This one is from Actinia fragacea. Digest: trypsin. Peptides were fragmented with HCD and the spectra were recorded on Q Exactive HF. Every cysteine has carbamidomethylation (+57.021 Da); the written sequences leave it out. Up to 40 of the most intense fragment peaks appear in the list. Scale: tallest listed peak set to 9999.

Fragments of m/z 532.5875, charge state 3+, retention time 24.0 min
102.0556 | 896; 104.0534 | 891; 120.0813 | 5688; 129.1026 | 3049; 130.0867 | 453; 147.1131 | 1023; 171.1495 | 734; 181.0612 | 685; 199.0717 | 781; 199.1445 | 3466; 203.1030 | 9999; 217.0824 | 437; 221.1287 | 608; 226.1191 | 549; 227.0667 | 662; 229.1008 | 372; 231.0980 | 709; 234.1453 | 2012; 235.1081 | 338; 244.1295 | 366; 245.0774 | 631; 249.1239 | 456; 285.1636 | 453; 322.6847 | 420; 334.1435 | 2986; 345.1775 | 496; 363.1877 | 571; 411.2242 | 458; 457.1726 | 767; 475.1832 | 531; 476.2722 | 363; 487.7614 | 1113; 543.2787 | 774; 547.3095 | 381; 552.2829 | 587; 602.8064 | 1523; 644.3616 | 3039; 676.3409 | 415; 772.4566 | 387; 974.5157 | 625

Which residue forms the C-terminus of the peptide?
K, lysine.

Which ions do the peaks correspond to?
147.11: y1 +K; 234.15: y2 +S; 363.19: y3 +E; 476.27: y4 +I; 547.31: y5 +A; 644.36: y6 +P; 322.68: y6²⁺; 772.46: y7 +K; 974.52: y9 +SD; 487.76: y9²⁺; 552.28: y10²⁺ +E; 602.81: y11²⁺ +T; 676.34: y12²⁺ +F; 245.08: b2 +ED; 129.10: y1-H2O; 130.09: y1-NH3; 345.18: y3-H2O; 543.28: y10-H2O²⁺; 227.07: b2-H2O; 475.18: b4-H2O; 102.06: a1; 217.08: a2; 203.10: TE-CO internal; 221.13: FT-CO internal; 231.10: TE internal; 244.13: DK internal; 249.12: FT internal; 411.22: PAIE internal; 120.08: immonium F

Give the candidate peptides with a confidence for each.
EDFTESDKPAIESK
Estimated confidence: very strong